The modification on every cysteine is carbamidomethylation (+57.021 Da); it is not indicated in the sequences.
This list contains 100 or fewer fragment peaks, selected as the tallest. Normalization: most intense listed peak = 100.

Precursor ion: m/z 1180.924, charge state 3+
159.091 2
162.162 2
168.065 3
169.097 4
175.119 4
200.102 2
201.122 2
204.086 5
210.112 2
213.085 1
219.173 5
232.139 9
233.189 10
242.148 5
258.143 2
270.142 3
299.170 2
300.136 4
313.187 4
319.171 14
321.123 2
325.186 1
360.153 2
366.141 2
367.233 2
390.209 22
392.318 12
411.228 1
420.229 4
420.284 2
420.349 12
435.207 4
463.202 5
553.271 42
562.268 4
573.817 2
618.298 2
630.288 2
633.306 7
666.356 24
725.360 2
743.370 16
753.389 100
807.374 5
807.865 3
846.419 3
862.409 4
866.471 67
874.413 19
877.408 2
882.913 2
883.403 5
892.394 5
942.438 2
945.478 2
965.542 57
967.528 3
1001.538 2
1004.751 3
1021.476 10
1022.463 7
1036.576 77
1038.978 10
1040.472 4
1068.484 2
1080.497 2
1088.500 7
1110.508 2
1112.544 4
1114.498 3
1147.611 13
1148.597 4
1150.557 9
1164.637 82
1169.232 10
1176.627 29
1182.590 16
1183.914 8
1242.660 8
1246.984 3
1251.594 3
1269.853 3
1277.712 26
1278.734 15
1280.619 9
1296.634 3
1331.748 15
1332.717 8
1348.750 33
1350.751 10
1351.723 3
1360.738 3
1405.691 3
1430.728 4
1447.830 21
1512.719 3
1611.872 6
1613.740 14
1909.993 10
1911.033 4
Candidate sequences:
#1 EKM[Oxidation]TQIM[Oxidation]FETFNVPAMYVAIQAVLSLYASGR, probability 70%
#2 EKMTQIM[Oxidation]FETFNVPAM[Oxidation]YVAIQAVLSLYASGR, probability 25%
Positional isomers that this scan does not fully resolve.
Precursor neutral mass: 3539.750 Da
Ion assignments under the best match:
175.119: y1
232.139: y2
319.171: y3
390.209: y4
553.271: y5
666.356: y6
753.389: y7
866.471: y8
965.542: y9
1036.576: y10
1164.637: y11
1277.712: y12
1348.750: y13
1447.830: y14
258.143: b2
1147.611: y11-NH3
573.817: y11-H2O²⁺
1613.740: b13-H2O
807.374: b13-H2O²⁺
807.865: b13-NH3²⁺
1088.500: b18-NH3²⁺
169.097: PA internal
200.102: QA internal
201.122: LS internal
242.148: QI internal
299.170: QAV internal
300.136: PAM internal
313.187: AIQ internal
463.202: PAMY internal
562.268: PAMYV internal
633.306: PAMYVA internal

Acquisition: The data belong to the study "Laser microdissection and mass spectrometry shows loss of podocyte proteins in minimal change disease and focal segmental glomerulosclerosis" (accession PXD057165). Sample species: Homo sapiens. Enzyme used for proteolysis: trypsin. Measurements were performed with Q Exactive as the instrument.